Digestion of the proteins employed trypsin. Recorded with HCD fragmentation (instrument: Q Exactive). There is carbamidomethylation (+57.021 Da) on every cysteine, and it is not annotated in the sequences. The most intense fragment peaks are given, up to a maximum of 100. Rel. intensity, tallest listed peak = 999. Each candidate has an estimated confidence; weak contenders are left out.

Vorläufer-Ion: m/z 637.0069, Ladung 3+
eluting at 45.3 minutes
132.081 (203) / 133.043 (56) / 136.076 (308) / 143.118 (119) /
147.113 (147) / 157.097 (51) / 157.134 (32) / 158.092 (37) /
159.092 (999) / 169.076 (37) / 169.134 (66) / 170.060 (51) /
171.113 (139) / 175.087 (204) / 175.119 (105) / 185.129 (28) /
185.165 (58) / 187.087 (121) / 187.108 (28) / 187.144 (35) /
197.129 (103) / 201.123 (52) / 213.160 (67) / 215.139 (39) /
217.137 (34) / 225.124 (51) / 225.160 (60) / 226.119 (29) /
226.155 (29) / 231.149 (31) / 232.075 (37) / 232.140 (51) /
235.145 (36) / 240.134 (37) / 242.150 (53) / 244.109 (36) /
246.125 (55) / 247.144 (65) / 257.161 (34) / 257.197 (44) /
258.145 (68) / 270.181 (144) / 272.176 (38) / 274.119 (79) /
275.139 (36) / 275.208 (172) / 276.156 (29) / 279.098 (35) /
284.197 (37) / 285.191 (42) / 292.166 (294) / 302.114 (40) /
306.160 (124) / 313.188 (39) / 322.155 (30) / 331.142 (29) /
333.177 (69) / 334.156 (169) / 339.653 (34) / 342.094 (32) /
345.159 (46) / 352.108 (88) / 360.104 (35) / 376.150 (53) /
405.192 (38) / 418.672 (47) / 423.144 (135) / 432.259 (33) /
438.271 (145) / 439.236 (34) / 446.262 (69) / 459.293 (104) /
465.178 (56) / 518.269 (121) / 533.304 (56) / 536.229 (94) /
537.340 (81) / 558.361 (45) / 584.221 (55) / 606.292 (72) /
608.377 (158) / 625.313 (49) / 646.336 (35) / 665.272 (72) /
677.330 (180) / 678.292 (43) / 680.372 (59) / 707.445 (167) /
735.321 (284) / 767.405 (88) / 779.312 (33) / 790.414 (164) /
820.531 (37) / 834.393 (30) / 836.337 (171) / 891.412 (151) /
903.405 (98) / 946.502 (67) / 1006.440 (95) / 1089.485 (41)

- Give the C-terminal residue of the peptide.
  K (lysine).

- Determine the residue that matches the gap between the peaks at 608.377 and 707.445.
  The separation is 99.068, consistent with valine (V) at residue mass 99.068.

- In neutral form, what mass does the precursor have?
  1907.999 Da, the result of (m/z minus 1.00728) times 3.

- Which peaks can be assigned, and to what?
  {"immonium Y": 136.076, "y1": 147.113, "immonium W": 159.092, "y2-H2O": 257.197, "internal VAV": 270.181, "b2-NH3": 275.139, "y2": 275.208, "internal IVA": 284.197, "b2": 292.166, "y3": 438.271, "b3": 439.236, "internal WYD": 465.178, "y4": 537.340, "y5": 608.377, "b4": 625.313, "y6": 707.445, "y7": 820.531, "b6": 903.405, "b7": 1089.485}

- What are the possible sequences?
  {"KYFWYDWIVAVYKK": "99%"}
Likely also present: FWAAGIVSWGVGCGQTGR (3+), giving y1 175.119, y2 232.140, b2 334.156, b3 405.192, y5 518.269, b6 646.336, y7 735.321, y8 834.393, y9 891.412